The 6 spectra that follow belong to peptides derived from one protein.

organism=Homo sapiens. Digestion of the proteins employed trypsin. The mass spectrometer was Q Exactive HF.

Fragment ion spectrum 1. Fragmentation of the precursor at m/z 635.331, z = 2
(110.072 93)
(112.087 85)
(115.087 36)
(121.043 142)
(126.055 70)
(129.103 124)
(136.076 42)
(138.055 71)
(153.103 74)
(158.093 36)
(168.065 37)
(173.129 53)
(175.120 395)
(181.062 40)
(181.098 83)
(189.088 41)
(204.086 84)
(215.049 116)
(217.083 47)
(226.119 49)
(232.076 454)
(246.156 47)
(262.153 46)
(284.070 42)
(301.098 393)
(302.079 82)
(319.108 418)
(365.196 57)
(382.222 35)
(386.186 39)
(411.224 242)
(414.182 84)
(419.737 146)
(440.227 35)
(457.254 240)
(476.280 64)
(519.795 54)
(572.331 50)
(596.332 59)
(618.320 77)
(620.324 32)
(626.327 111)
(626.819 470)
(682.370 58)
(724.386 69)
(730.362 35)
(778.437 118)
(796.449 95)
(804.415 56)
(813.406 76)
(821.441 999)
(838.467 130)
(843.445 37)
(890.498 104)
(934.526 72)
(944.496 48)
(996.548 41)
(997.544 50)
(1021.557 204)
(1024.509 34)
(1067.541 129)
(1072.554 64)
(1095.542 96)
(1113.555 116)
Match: CQSLPQRPNAR
Conf.: very strong
Assignments:
(110.072 93) [?]
(112.087 85) [Imm-R-NH3]
(115.087 36) [?]
(121.043 142) [?]
(126.055 70) [?]
(129.103 124) [?]
(136.076 42) [?]
(138.055 71) [?]
(153.103 74) [?]
(158.093 36) [y1-NH3]
(168.065 37) [?]
(173.129 53) [?]
(175.120 395) [y1]
(181.062 40) [?]
(181.098 83) [?]
(189.088 41) [?]
(204.086 84) [?]
(215.049 116) [b2-NH3]
(217.083 47) [?]
(226.119 49) [internal PQ]
(232.076 454) [b2]
(246.156 47) [y2]
(262.153 46) [?]
(284.070 42) [?]
(301.098 393) [b3-H2O]
(302.079 82) [b3-NH3]
(319.108 418) [b3]
(365.196 57) [?]
(382.222 35) [internal PQR]
(386.186 39) [?]
(411.224 242) [y7-NH3++]
(414.182 84) [b4-H2O]
(419.737 146) [y7++]
(440.227 35) [y4-NH3]
(457.254 240) [y4]
(476.280 64) [y8++]
(519.795 54) [y9++]
(572.331 50) [?]
(596.332 59) [y5-NH3]
(618.320 77) [?]
(620.324 32) [?]
(626.327 111) [parent-H2O++]
(626.819 470) [parent-NH3++]
(682.370 58) [?]
(724.386 69) [y6-NH3]
(730.362 35) [?]
(778.437 118) [?]
(796.449 95) [?]
(804.415 56) [?]
(813.406 76) [b7]
(821.441 999) [y7-NH3]
(838.467 130) [y7]
(843.445 37) [?]
(890.498 104) [?]
(934.526 72) [y8-NH3]
(944.496 48) [?]
(996.548 41) [?]
(997.544 50) [?]
(1021.557 204) [y9-NH3]
(1024.509 34) [b9]
(1067.541 129) [a10]
(1072.554 64) [?]
(1095.542 96) [b10]
(1113.555 116) [?]

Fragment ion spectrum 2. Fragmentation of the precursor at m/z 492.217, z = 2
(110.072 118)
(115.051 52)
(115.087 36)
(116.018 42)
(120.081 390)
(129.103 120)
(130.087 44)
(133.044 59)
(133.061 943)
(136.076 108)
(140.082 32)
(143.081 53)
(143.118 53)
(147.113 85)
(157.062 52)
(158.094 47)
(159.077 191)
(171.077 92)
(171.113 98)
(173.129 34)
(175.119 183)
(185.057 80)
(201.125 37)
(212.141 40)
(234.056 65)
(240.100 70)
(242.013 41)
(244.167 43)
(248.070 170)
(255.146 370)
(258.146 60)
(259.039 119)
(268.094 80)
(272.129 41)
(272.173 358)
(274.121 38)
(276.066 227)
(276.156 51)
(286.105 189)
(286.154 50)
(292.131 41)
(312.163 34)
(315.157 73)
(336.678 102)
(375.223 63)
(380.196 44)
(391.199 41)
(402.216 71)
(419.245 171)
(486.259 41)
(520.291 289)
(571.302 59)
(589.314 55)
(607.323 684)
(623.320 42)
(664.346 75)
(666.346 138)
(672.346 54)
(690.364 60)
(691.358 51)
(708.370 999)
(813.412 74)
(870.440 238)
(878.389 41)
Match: DC[Carbamidomethyl]TSTFPR
Conf.: very strong
Assignments:
(110.072 118) [?]
(115.051 52) [?]
(115.087 36) [?]
(116.018 42) [?]
(120.081 390) [Imm-F]
(129.103 120) [?]
(130.087 44) [?]
(133.044 59) [Imm-C(cam)]
(133.061 943) [?]
(136.076 108) [?]
(140.082 32) [?]
(143.081 53) [?]
(143.118 53) [?]
(147.113 85) [?]
(157.062 52) [?]
(158.094 47) [y1-NH3]
(159.077 191) [?]
(171.077 92) [?]
(171.113 98) [?]
(173.129 34) [?]
(175.119 183) [y1]
(185.057 80) [?]
(201.125 37) [?]
(212.141 40) [?]
(234.056 65) [?]
(240.100 70) [?]
(242.013 41) [?]
(244.167 43) [?]
(248.070 170) [a2]
(255.146 370) [y2-NH3]
(258.146 60) [?]
(259.039 119) [?]
(268.094 80) [?]
(272.129 41) [?]
(272.173 358) [y2]
(274.121 38) [?]
(276.066 227) [b2]
(276.156 51) [?]
(286.105 189) [?]
(286.154 50) [?]
(292.131 41) [?]
(312.163 34) [?]
(315.157 73) [?]
(336.678 102) [?]
(375.223 63) [?]
(380.196 44) [?]
(391.199 41) [?]
(402.216 71) [y3-NH3]
(419.245 171) [y3]
(486.259 41) [?]
(520.291 289) [y4]
(571.302 59) [?]
(589.314 55) [y5-H2O]
(607.323 684) [y5]
(623.320 42) [?]
(664.346 75) [?]
(666.346 138) [?]
(672.346 54) [?]
(690.364 60) [y6-H2O]
(691.358 51) [?]
(708.370 999) [y6]
(813.412 74) [?]
(870.440 238) [?]
(878.389 41) [?]

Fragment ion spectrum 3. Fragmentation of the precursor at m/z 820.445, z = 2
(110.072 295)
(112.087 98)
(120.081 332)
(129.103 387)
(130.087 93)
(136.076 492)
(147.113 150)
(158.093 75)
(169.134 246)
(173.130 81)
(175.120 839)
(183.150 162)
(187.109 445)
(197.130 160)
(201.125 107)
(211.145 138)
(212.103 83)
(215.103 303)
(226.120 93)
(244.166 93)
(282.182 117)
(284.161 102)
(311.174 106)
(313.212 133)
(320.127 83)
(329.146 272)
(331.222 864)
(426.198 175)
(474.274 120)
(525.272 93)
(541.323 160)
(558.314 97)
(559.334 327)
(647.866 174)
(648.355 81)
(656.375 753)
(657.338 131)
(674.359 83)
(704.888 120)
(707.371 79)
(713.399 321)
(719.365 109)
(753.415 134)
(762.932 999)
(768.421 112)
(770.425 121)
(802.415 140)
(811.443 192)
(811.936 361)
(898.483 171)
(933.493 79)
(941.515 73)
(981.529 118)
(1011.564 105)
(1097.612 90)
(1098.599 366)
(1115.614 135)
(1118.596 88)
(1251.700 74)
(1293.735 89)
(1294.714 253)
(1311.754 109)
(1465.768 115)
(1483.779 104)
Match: DVNPVSLQLDLDRR
Conf.: very strong
Assignments:
(110.072 295) [?]
(112.087 98) [Imm-R-NH3]
(120.081 332) [?]
(129.103 387) [?]
(130.087 93) [?]
(136.076 492) [?]
(147.113 150) [?]
(158.093 75) [y1-NH3]
(169.134 246) [internal PV-CO]
(173.130 81) [internal SL-CO]
(175.120 839) [y1]
(183.150 162) [?]
(187.109 445) [a2]
(197.130 160) [internal PV]
(201.125 107) [internal SL]
(211.145 138) [?]
(212.103 83) [internal NP]
(215.103 303) [b2]
(226.120 93) [?]
(244.166 93) [?]
(282.182 117) [?]
(284.161 102) [internal PVS]
(311.174 106) [internal VNP]
(313.212 133) [y2-H2O]
(320.127 83) [?]
(329.146 272) [b3]
(331.222 864) [y2]
(426.198 175) [b4]
(474.274 120) [?]
(525.272 93) [b5]
(541.323 160) [y4-H2O]
(558.314 97) [y9++]
(559.334 327) [y4]
(647.866 174) [y11-NH3++]
(648.355 81) [?]
(656.375 753) [y11++]
(657.338 131) [y5-NH3]
(674.359 83) [y5]
(704.888 120) [y12-NH3++]
(707.371 79) [b7-H2O]
(713.399 321) [y12++]
(719.365 109) [?]
(753.415 134) [?]
(762.932 999) [y13++]
(768.421 112) [?]
(770.425 121) [y6-NH3]
(802.415 140) [?]
(811.443 192) [parent-H2O++]
(811.936 361) [parent-NH3++]
(898.483 171) [y7-NH3]
(933.493 79) [?]
(941.515 73) [?]
(981.529 118) [?]
(1011.564 105) [y8-NH3]
(1097.612 90) [y9-H2O]
(1098.599 366) [y9-NH3]
(1115.614 135) [y9]
(1118.596 88) [?]
(1251.700 74) [?]
(1293.735 89) [y11-H2O]
(1294.714 253) [y11-NH3]
(1311.754 109) [y11]
(1465.768 115) [b13]
(1483.779 104) [?]

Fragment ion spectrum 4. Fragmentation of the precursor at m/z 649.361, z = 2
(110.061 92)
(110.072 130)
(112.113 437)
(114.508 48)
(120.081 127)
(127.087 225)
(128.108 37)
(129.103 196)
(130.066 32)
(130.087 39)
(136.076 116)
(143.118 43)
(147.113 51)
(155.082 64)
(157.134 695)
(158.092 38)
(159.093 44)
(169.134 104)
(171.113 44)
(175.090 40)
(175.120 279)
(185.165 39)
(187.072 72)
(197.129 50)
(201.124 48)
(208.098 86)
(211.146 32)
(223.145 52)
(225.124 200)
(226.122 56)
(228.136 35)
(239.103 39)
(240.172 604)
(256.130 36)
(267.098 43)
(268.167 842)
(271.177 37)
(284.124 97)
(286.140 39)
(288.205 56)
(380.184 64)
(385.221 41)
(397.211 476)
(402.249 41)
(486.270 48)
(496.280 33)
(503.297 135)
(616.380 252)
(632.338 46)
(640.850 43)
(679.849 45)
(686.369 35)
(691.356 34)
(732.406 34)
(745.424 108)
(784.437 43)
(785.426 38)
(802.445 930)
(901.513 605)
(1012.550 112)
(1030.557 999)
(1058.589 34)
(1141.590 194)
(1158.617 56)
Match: [Delta:H(2)C(2)]-IQEVGEITNLR
Conf.: strong
Assignments:
(110.061 92) [?]
(110.072 130) [?]
(112.113 437) [a1]
(114.508 48) [?]
(120.081 127) [?]
(127.087 225) [?]
(128.108 37) [?]
(129.103 196) [?]
(130.066 32) [?]
(130.087 39) [?]
(136.076 116) [?]
(143.118 43) [?]
(147.113 51) [?]
(155.082 64) [?]
(157.134 695) [?]
(158.092 38) [y1-NH3]
(159.093 44) [?]
(169.134 104) [?]
(171.113 44) [?]
(175.090 40) [?]
(175.120 279) [y1]
(185.165 39) [?]
(187.072 72) [internal GE]
(197.129 50) [?]
(201.124 48) [?]
(208.098 86) [?]
(211.146 32) [?]
(223.145 52) [?]
(225.124 200) [?]
(226.122 56) [?]
(228.136 35) [internal NL]
(239.103 39) [?]
(240.172 604) [a2]
(256.130 36) [?]
(267.098 43) [?]
(268.167 842) [b2]
(271.177 37) [y2-NH3]
(284.124 97) [?]
(286.140 39) [internal EVG]
(288.205 56) [y2]
(380.184 64) [b3-NH3]
(385.221 41) [y3-NH3]
(397.211 476) [b3]
(402.249 41) [y3]
(486.270 48) [y4-NH3]
(496.280 33) [b4]
(503.297 135) [y4]
(616.380 252) [y5]
(632.338 46) [?]
(640.850 43) [parent-NH3++]
(679.849 45) [?]
(686.369 35) [?]
(691.356 34) [?]
(732.406 34) [?]
(745.424 108) [y6]
(784.437 43) [y7-H2O]
(785.426 38) [y7-NH3]
(802.445 930) [y7]
(901.513 605) [y8]
(1012.550 112) [y9-H2O]
(1030.557 999) [y9]
(1058.589 34) [?]
(1141.590 194) [y10-NH3]
(1158.617 56) [y10]

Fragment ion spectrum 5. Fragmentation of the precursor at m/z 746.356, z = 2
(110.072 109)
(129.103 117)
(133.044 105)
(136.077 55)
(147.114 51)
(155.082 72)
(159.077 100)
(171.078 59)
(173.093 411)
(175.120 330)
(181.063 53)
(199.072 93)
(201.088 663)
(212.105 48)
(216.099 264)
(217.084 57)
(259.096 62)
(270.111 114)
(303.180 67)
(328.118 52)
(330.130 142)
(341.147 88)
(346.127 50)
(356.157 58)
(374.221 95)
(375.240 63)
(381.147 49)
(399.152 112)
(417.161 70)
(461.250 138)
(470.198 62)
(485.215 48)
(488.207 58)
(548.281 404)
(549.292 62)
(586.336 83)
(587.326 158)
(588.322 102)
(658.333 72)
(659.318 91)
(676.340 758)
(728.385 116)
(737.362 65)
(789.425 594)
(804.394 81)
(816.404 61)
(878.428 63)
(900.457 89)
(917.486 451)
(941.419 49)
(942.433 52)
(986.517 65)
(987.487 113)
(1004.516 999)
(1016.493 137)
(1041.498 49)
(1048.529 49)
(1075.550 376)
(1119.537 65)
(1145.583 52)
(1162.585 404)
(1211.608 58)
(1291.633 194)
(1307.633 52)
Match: AEESASQIQSSAQR
Conf.: very strong
Assignments:
(110.072 109) [?]
(129.103 117) [?]
(133.044 105) [?]
(136.077 55) [?]
(147.114 51) [?]
(155.082 72) [?]
(159.077 100) [internal SA]
(171.078 59) [?]
(173.093 411) [a2]
(175.120 330) [y1]
(181.063 53) [?]
(199.072 93) [internal ES-H2O]
(201.088 663) [b2]
(212.105 48) [?]
(216.099 264) [internal SQ]
(217.084 57) [internal ES]
(259.096 62) [internal EE]
(270.111 114) [?]
(303.180 67) [y2]
(328.118 52) [?]
(330.130 142) [b3]
(341.147 88) [?]
(346.127 50) [internal EES]
(356.157 58) [?]
(374.221 95) [y3]
(375.240 63) [?]
(381.147 49) [?]
(399.152 112) [b4-H2O]
(417.161 70) [b4]
(461.250 138) [y4]
(470.198 62) [?]
(485.215 48) [?]
(488.207 58) [b5]
(548.281 404) [y5]
(549.292 62) [?]
(586.336 83) [?]
(587.326 158) [?]
(588.322 102) [?]
(658.333 72) [y6-H2O]
(659.318 91) [y6-NH3]
(676.340 758) [y6]
(728.385 116) [?]
(737.362 65) [parent-H2O++]
(789.425 594) [y7]
(804.394 81) [?]
(816.404 61) [?]
(878.428 63) [?]
(900.457 89) [y8-NH3]
(917.486 451) [y8]
(941.419 49) [?]
(942.433 52) [?]
(986.517 65) [y9-H2O]
(987.487 113) [y9-NH3]
(1004.516 999) [y9]
(1016.493 137) [?]
(1041.498 49) [?]
(1048.529 49) [?]
(1075.550 376) [y10]
(1119.537 65) [?]
(1145.583 52) [?]
(1162.585 404) [y11]
(1211.608 58) [?]
(1291.633 194) [y12]
(1307.633 52) [?]

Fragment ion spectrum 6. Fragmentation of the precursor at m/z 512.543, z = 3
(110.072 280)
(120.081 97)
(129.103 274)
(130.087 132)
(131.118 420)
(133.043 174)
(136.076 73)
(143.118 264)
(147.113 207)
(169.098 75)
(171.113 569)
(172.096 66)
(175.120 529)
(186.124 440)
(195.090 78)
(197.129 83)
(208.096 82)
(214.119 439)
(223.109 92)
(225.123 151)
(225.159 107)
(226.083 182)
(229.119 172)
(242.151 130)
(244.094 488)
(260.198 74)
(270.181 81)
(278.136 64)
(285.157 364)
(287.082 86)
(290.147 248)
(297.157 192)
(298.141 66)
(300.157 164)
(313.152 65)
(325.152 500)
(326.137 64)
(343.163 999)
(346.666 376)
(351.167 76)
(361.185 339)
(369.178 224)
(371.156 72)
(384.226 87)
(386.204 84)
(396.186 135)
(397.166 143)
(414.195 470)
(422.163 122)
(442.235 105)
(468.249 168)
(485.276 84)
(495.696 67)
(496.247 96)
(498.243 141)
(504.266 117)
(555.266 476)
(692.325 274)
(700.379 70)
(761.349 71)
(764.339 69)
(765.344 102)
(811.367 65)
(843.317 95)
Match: LQGSC[Carbamidomethyl]FC[Trioxidation]HGHADR
Conf.: strong
Assignments:
(110.072 280) [Imm-H]
(120.081 97) [Imm-F]
(129.103 274) [?]
(130.087 132) [?]
(131.118 420) [?]
(133.043 174) [Imm-C(cam)]
(136.076 73) [?]
(143.118 264) [?]
(147.113 207) [?]
(169.098 75) [?]
(171.113 569) [?]
(172.096 66) [?]
(175.120 529) [y1]
(186.124 440) [?]
(195.090 78) [?]
(197.129 83) [?]
(208.096 82) [?]
(214.119 439) [?]
(223.109 92) [?]
(225.123 151) [b2-NH3]
(225.159 107) [?]
(226.083 182) [?]
(229.119 172) [?]
(242.151 130) [b2]
(244.094 488) [?]
(260.198 74) [?]
(270.181 81) [?]
(278.136 64) [y5++]
(285.157 364) [?]
(287.082 86) [?]
(290.147 248) [y2]
(297.157 192) [?]
(298.141 66) [?]
(300.157 164) [?]
(313.152 65) [?]
(325.152 500) [?]
(326.137 64) [?]
(343.163 999) [?]
(346.666 376) [y6++]
(351.167 76) [?]
(361.185 339) [y3]
(369.178 224) [b4-NH3]
(371.156 72) [?]
(384.226 87) [?]
(386.204 84) [b4]
(396.186 135) [?]
(397.166 143) [?]
(414.195 470) [?]
(422.163 122) [y7++]
(442.235 105) [?]
(468.249 168) [?]
(485.276 84) [?]
(495.696 67) [y8++]
(496.247 96) [?]
(498.243 141) [y4]
(504.266 117) [?]
(555.266 476) [y5]
(692.325 274) [y6]
(700.379 70) [?]
(761.349 71) [?]
(764.339 69) [?]
(765.344 102) [?]
(811.367 65) [?]
(843.317 95) [y7]

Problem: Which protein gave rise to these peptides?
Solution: Laminin subunit beta-3 (LAMB3, Q13751).

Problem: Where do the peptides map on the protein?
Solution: DVNPVSLQLDLDRR (100-113), DCTSTFPR (152-159), CQSLPQRPNAR (173-183), IQEVGEITNLR (208-218), LQGSCFCHGHADR (246-258), AEESASQIQSSAQR (856-869).

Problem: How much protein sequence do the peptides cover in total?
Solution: They account for 71 of the protein's 1172 residues (6%).